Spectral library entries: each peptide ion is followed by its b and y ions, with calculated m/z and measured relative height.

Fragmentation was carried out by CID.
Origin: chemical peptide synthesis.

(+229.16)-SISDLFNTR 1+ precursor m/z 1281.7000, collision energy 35
{1107.588, 24%} (b8)|{1006.541, 29%} (b7)|{965.505, 3%} (y8)|{892.498, 20%} (b6)|{852.421, 2%} (y7)|
{765.389, 4%} (y6)|{745.429, 18%} (b5)|{650.362, 100%} (y5)|{632.345, 36%} (b4)|{537.278, 3%} (y4)|
{517.318, 3%} (b3)|{430.286, 4%} (b2)

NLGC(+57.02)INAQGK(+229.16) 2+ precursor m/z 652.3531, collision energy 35
{1076.572, 22%} (y8)|{1019.551, 9%} (y7)|{928.431, 6%} (b9)|{871.409, 14%} (b8)|{859.520, 44%} (y6)|
{746.436, 94%} (y5)|{743.350, 16%} (b7)|{672.313, 8%} (b6)|{632.393, 54%} (y4)|{595.332, 18%} (y9(2+))|
{561.356, 74%} (y3)|{558.270, 19%} (b5)|{538.790, 51%} (y8(2+))|{510.279, 10%} (y7(2+))|{445.186, 17%} (b4)|
{433.297, 100%} (y2)|{430.264, 10%} (y6(2+))|{376.276, 26%} (y1)|{373.722, 2%} (y5(2+))|{285.156, 6%} (b3)|
{228.134, 7%} (b2)

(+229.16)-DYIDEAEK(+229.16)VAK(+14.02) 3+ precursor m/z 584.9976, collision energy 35
{1132.641, 1%} (y8)|{1065.494, 7%} (b7)|{1017.614, 1%} (y7)|{936.451, 5%} (b6)|{888.572, 2%} (y6)|
{865.414, 24%} (b5)|{817.534, 3%} (y5)|{796.932, 65%} (b10(2+))|{761.414, 47%} (b9(2+))|{736.371, 73%} (b4)|
{711.879, 39%} (b8(2+))|{704.898, 14%} (y10(2+))|{688.492, 12%} (y4)|{623.366, 2%} (y9(2+))|{621.345, 14%} (b3)|
{566.824, 23%} (y8(2+))|{509.311, 100%} (y7(2+))|{508.260, 12%} (b2)|{444.789, 40%} (y6(2+))|{409.271, 5%} (y5(2+))|
{345.197, 33%} (b1)|{331.234, 7%} (y3)|{232.166, 7%} (y2)

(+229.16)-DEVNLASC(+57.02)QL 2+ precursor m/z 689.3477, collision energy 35
{1118.535, 20%} (b8)|{1033.498, 4%} (y9)|{958.504, 49%} (b7)|{904.456, 2%} (y8)|{871.472, 100%} (b6)|
{805.387, 14%} (y7)|{800.435, 44%} (b5)|{578.260, 28%} (y5)|{573.308, 22%} (b3)|{507.223, 37%} (y4)|
{474.240, 7%} (b2)|{420.191, 15%} (y3)|{345.197, 15%} (b1)|{260.160, 9%} (y2)